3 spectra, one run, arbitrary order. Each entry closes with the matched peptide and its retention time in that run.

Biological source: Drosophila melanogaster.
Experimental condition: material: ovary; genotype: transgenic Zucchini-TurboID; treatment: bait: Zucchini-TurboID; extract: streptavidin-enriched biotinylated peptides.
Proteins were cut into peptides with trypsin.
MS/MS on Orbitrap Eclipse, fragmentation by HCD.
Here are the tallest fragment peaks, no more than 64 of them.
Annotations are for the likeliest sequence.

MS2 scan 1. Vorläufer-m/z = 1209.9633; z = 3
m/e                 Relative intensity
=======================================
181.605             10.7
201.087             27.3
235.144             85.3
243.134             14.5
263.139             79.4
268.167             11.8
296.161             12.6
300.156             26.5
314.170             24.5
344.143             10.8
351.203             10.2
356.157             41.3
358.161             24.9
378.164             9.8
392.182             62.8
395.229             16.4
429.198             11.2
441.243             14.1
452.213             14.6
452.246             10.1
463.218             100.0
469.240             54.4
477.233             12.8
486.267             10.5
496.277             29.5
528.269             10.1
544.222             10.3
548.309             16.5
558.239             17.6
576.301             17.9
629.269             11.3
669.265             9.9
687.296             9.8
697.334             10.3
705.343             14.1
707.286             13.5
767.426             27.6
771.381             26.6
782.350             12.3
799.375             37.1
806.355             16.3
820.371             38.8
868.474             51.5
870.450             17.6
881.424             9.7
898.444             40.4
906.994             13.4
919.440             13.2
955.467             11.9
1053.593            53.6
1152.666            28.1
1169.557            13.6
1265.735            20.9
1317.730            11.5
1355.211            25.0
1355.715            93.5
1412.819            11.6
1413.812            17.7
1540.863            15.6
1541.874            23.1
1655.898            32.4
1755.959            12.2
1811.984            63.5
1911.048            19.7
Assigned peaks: 395.229 y3 +TFK, 496.277 y4 +T, 767.426 y7 +GTI, 868.474 y8 +T, 1053.593 y9 +K(cam), 1152.666 y10 +V, 1265.735 y11 +L, 1412.819 y12 +F, 1540.863 y13 +Q, 1655.898 y14 +D, 1811.984 y16 +GV, 1911.048 y17 +V, 1355.211 y25^2, 263.139 b2 +YV, 392.182 b3 +E, 463.218 b4 +A, 576.301 b5 +I, 705.343 b6 +E, 820.371 b7 +D, 919.440 b8 +V, 235.144 a2, 548.309 a5, 201.087 internal EA, 243.134 internal IE, 296.161 internal EAI-H2O, 300.156 internal VEA, 314.170 internal EAI, 344.143 internal EDV, 356.157 internal PSGN, 358.161 internal IED, 429.198 internal AIED, 469.240 internal PSGNI, 629.269 internal PSGNIC(cam), 1413.812 y12+i, 1541.874 y13+i
Peptide call: YVEAIEDVPSGNIC(cam)GLVGVDQFLVK(cam)TGTITTFK
Estimated confidence: strong
Recorded at 71.0 min

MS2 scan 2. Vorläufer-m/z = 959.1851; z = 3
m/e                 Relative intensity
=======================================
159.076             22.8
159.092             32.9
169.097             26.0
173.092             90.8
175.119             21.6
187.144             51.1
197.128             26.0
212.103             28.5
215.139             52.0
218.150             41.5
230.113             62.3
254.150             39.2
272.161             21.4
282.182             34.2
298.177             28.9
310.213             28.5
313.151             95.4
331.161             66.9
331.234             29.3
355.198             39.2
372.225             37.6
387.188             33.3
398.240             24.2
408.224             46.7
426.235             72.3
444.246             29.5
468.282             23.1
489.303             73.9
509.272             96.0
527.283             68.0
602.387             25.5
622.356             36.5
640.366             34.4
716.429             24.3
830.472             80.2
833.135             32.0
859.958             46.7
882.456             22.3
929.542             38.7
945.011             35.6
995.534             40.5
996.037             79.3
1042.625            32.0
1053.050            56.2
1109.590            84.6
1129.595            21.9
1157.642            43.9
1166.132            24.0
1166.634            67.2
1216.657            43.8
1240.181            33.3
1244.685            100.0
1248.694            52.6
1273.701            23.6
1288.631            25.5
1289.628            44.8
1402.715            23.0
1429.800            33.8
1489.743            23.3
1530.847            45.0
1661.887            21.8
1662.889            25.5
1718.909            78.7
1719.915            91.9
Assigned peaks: 218.150 y2 +AK, 331.234 y3 +I, 489.303 y5 +GT, 602.387 y6 +L, 716.429 y7 +N, 830.472 y8 +N, 929.542 y9 +V, 1042.625 y10 +L, 1244.685 y12 +SD, 1429.800 y13 +K(cam), 1530.847 y14 +T, 1661.887 y15 +M, 945.011 y18^2 +GIG, 995.534 y19^2 +T, 1053.050 y20^2 +D, 1109.590 y21^2 +I, 1166.132 y22^2 +I, 1216.657 y23^2 +T, 173.092 b2 +TA, 230.113 b3 +G, 331.161 b4 +T, 444.246 b5 +L, 1157.642 b12, 1718.909 b17, 859.958 b17^2, 212.103 b3-H2O, 313.151 b4-H2O, 426.235 b5-H2O, 527.283 b6-H2O, 640.366 b7-H2O, 159.076 internal GT, 187.144 internal TL-CO, 197.128 internal TL-H2O, 215.139 internal TL, 254.150 internal GTL-H2O, 272.161 internal GTL, 387.188 internal IDTG, 996.037 y19^2+i, 1662.889 y15+i, 1719.915 b17+i
Peptide call: TAGTLTIIDTGIGMTK(cam)SDLVNNLGTIAK
Estimated confidence: strong
Recorded at 62.2 min

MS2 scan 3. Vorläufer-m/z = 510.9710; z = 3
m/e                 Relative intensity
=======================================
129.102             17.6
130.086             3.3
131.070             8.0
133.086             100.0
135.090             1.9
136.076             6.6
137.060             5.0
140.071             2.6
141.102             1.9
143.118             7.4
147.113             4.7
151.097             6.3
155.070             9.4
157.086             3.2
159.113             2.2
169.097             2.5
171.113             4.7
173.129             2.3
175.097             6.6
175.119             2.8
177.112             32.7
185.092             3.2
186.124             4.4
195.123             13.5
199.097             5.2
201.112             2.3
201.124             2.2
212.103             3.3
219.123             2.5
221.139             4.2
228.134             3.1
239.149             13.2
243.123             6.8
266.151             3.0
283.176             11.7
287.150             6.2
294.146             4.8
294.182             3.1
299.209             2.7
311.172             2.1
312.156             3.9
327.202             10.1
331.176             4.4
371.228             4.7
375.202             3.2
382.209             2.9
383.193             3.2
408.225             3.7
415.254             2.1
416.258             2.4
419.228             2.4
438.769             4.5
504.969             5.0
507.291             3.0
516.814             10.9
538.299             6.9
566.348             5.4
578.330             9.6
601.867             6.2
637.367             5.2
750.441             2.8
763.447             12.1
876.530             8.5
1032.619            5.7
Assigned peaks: 147.113 y1 +K, 294.182 y2 +F, 408.225 y3 +N, 507.291 y4 +V, 578.330 y5 +A, 763.447 y6 +K(cam), 876.530 y7 +I, 438.769 y7^2, 1032.619 y9 +GV, 516.814 y9^2, 566.348 y10^2 +V, 601.867 y11^2 +A, 129.102 y1-H2O, 130.086 y1-NH3, 212.103 b2-H2O, 311.172 b3-H2O, 312.156 b3-NH3, 382.209 b4-H2O, 383.193 b4-NH3, 538.299 b6-H2O, 637.367 b7-H2O, 504.969 parent-H2O^3, 228.134 internal AVG, 327.202 internal VAVG, 371.228 internal TVAV
Peptide call: QTVAVGVIK(cam)AVNFK
Estimated confidence: strong
Recorded at 33.9 min